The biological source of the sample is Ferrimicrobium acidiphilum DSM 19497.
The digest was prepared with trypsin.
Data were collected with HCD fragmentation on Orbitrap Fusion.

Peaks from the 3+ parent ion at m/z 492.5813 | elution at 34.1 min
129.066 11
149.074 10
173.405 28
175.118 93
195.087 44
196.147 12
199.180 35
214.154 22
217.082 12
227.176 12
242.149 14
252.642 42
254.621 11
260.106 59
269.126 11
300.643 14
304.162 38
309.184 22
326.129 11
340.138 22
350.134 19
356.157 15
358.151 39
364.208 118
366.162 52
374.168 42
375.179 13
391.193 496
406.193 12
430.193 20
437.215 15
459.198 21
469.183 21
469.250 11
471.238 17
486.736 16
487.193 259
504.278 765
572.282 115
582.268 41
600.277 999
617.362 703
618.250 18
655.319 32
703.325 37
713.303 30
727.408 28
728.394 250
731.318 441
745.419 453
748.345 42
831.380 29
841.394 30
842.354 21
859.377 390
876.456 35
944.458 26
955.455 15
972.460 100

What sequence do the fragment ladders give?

Converting the precursor at m/z 492.5813 (3+) to neutral mass gives 1474.722 Da.

Beginning at water plus a proton (19.018), read the y ions from the C-terminus:
y1 175.118: +156.100 = R
y2 304.162: +129.044 = E
y3 391.193: +87.031 = S
y4 504.278: +113.085 = L/I
y5 617.362: +113.084 = L/I
y6 745.419: +128.057 = Q
y7 876.456: +131.037 = M
Gap from the last y ion to MH+: 599.27 = a gap (residues unknown)

Reading the b ions from the N-terminus, with a proton (1.007) as the start:
b2 195.087: +194.080 = tentatively G + H, order unknown
b3 358.151: +163.064 = Y
b4 487.193: +129.042 = E
b5 600.277: +113.084 = L/I
b6 731.318: +131.041 = M
b7 859.377: +128.059 = Q
b8 972.460: +113.083 = L/I

Result: [gap 194.080]YELMQLLSER, incomplete where a mass is shown. L = Leu or Ile.

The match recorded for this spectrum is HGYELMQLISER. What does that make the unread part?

HG weighs 194.080, for the gap of 194.080.
Calculated mass 1474.724 Da; observed 1474.722 Da.

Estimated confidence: confident
Fragment assignments: y1 175.118, y2 304.162, y3 391.193, y4 504.278, y4^2 252.642, y5 617.362, y5^2 309.184, y6 745.419, y7 876.456, b2 195.087, b3 358.151, b4 487.193, b5 600.277, b5^2 300.643, b6 731.318, b6^2 366.162, b7 859.377, b7^2 430.193, b8 972.460, b8^2 486.736, y3-17 374.168, y6-18 727.408, y6-17 728.394, y6-18^2 364.208, b3-18 340.138, b4-18 469.183, b5-18 582.268, b6-18 713.303, b7-17 842.354, a4 459.198, a5 572.282, a6 703.325, a7 831.380, internal LI-28 199.180, internal QL-28 214.154, internal SE 217.082, internal LI 227.176, internal QL 242.149, internal MQ 260.106, internal GYE 350.134